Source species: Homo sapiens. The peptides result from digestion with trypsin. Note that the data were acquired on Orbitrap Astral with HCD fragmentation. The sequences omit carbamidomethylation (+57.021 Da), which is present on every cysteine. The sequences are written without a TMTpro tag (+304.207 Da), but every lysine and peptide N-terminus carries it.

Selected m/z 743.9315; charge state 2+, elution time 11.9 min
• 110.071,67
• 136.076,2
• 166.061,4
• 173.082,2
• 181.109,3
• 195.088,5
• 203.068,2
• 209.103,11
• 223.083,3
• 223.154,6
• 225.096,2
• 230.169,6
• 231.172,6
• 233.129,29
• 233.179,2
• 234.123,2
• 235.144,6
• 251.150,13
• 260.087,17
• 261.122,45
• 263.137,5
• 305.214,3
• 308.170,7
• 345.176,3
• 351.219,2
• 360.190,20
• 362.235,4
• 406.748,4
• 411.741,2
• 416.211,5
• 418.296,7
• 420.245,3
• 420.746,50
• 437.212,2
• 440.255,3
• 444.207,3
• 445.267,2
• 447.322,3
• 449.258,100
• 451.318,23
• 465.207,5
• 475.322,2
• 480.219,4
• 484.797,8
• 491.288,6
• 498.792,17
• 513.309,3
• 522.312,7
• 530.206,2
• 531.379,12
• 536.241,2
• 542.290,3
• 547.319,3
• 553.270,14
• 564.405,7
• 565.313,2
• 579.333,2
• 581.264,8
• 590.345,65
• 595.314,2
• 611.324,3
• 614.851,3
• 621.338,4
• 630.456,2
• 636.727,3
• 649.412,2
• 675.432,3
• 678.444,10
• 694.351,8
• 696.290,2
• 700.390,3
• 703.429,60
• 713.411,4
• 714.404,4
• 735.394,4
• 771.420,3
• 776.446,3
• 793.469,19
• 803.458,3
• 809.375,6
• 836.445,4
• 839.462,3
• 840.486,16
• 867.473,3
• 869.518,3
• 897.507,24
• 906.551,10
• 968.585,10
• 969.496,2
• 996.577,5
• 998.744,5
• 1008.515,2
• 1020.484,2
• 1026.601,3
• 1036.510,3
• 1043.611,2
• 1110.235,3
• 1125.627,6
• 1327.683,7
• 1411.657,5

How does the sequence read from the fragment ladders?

The 2+ precursor ion, m/z 743.9315, has neutral mass 1485.848 Da.

y series, C-terminal end first, starting from the mass of water plus a proton (19.018):
y2 231.172: +212.154 = possibly L/I + V
y4 491.288: +260.116 = possibly L/I + M(+15.99), or P + Y
y 1125.627: +634.339 = a gap, not read here
Beyond the last y ion, up to the whole peptide (MH+): 361.23 = G with the terminal +304.21

b series, read from the N-terminus, beginning at a proton (1.007):
b1 362.235: +361.228 = G with the terminal +304.21
b2 475.322: +113.087 = L/I
b3 590.345: +115.023 = D
b4 703.429: +113.084 = L/I
b5 840.486: +137.057 = H
b6 897.507: +57.021 = G
b7 996.577: +99.070 = V

Together the steps give GLDLHGV<gap 260.116><gap 212.154>, with each open stretch written as its mass. L stands for leucine or isoleucine, which have the same mass.

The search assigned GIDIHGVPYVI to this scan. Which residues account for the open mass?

260.116 Da is PY, whose residues add up to 260.116.
212.154 Da is VI, whose residues add up to 212.152.
Peptide mass: 1485.852 Da (calculated).

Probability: 99%
Peaks accounted for: {"231.172": "y(2)", "491.288": "y(4)", "1125.627": "y(10)", "362.235": "b(1)", "475.322": "b(2)", "590.345": "b(3)", "703.429": "b(4)", "840.486": "b(5)", "420.746": "b(5) 2+", "897.507": "b(6)", "449.258": "b(6) 2+", "996.577": "b(7)", "498.792": "b(7) 2+", "547.319": "b(8) 2+", "411.741": "b(5)-H2O 2+", "440.255": "b(6)-H2O 2+", "447.322": "a(2)", "675.432": "a(4)", "869.518": "a(6)", "968.585": "a(7)", "195.088": "internal HG", "223.154": "internal IH-CO", "233.129": "internal PY-CO", "235.144": "internal YV-CO", "251.150": "internal IH", "261.122": "internal PY", "263.137": "internal YV", "308.170": "internal IHG", "360.190": "internal VPY", "110.071": "Imm-H", "136.076": "Imm-Y", "305.214": "intact tag"}